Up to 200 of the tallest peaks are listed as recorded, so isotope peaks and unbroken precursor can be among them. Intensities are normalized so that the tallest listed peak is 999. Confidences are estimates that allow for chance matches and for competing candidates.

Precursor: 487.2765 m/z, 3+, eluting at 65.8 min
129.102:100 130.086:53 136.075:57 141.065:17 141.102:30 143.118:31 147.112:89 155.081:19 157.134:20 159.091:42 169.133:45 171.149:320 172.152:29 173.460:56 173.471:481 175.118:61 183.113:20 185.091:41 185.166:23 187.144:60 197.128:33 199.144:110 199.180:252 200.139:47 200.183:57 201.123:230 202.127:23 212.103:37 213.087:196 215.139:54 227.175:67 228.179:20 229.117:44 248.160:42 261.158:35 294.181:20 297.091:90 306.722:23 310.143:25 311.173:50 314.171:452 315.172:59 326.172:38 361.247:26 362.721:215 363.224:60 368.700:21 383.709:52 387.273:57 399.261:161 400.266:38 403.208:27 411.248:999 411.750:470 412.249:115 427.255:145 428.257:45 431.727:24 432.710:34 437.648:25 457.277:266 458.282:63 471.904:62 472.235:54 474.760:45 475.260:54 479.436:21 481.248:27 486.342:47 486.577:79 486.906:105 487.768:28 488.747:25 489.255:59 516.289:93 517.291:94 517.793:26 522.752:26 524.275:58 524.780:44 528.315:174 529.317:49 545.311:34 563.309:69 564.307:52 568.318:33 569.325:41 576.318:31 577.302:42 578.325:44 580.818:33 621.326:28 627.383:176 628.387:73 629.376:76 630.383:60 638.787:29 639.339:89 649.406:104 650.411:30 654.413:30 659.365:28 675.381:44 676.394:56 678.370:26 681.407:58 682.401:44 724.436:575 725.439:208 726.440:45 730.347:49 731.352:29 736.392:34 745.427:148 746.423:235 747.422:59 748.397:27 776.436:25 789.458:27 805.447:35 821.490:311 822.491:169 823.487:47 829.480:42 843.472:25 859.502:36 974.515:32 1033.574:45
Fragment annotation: y1 +K = 147.112 | y4 +PNV = 457.277 | y5 +A = 528.315 | y6 +V = 627.383 | y7 +P = 724.436 | y7 2+ = 362.721 | y8 +P = 821.490 | y8 2+ = 411.248 | y10 +PD = 1033.574 | y10 2+ = 517.291 | b2 +VV = 199.144 | b3 +D = 314.171 | b4 +I = 427.255 | b6 +PD = 639.339 | b7 +P = 736.392 | y1-H2O = 129.102 | y1-NH3 = 130.086 | b6-H2O = 621.326 | a2 = 171.149 | a4 = 399.261 | PV-CO internal = 169.133 | PD-CO internal = 185.091 | PV internal = 197.128 | DI-CO internal = 201.123 | PN internal = 212.103 | PD internal = 213.087 | DI internal = 229.117 | PPV internal = 294.181 | PDP internal = 310.143 | PNV internal = 311.173 | DIP internal = 326.172 | PPVAPN internal = 576.318 | PDPPVA internal = 577.302 | a2 13C = 172.152 | DI-CO internal 13C = 202.127 | b3 13C = 315.172 | y7 2+ 13C = 363.224 | a4 13C = 400.266 | y8 2+ 13C = 411.750 | y8 2+ 13C2 = 412.249 | b4 13C = 428.257 | y4 13C = 458.282 | y10 2+ 13C = 517.793 | y5 13C = 529.317 | y6 13C = 628.387 | y7 13C = 725.439 | y7 13C2 = 726.440 | y8 13C = 822.491 | y8 13C2 = 823.487
Plausible peptides: {"VVDIPDPPVAPNVK": "99%"}
Formula: C67H110N16O20
Theoretical neutral mass: 1458.8082 Da
Precursor mass error: -0.4 ppm
Explained intensity: 61%
Cleavages seen: 9 of 13

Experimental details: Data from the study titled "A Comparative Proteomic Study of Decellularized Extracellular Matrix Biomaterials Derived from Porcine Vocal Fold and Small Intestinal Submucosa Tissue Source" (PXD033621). In terms of species, the sample is from Sus scrofa. The sample: material: vocal fold; treatment: native (not decellularized). The peptides result from digestion with trypsin. The mass spectrometer used for acquisition was Orbitrap Fusion.